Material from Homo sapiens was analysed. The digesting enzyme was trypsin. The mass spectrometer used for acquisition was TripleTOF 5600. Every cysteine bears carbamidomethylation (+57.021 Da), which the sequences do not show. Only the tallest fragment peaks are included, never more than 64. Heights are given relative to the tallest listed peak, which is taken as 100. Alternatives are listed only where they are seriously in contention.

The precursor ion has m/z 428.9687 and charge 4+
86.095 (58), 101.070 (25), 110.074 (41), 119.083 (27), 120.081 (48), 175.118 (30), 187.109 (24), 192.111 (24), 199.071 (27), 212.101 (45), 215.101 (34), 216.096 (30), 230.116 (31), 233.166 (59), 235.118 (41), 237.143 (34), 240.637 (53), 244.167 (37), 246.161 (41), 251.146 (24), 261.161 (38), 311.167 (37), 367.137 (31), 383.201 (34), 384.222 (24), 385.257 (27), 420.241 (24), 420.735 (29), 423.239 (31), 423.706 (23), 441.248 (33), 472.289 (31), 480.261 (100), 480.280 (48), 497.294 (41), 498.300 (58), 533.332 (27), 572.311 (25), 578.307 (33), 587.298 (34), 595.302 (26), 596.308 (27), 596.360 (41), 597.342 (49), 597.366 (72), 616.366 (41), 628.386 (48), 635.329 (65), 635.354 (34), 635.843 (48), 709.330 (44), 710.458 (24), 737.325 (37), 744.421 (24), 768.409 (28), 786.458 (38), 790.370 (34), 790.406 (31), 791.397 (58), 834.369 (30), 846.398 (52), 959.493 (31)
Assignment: VDTQPNVLHNDPHAR (prob. 99%)
Modifications: none; Calculated monoisotopic mass: 1711.8390 Da; Error: +3.9 ppm; Share of listed intensity explained: 28%; Bond coverage: 9 of 14
Peak identities:
- 86.095: immonium L/I
- 101.070: immonium Q
- 110.074: immonium H
- 175.118: y1
- 187.109: a2
- 192.111: y3^2
- 215.101: b2
- 240.637: y4^2
- 367.137: int HND
- 423.706: y7^2
- 480.261: y4
- 595.302: y5
- 635.329: y11^2
- 709.330: y6
- 846.398: y7
- 959.493: y8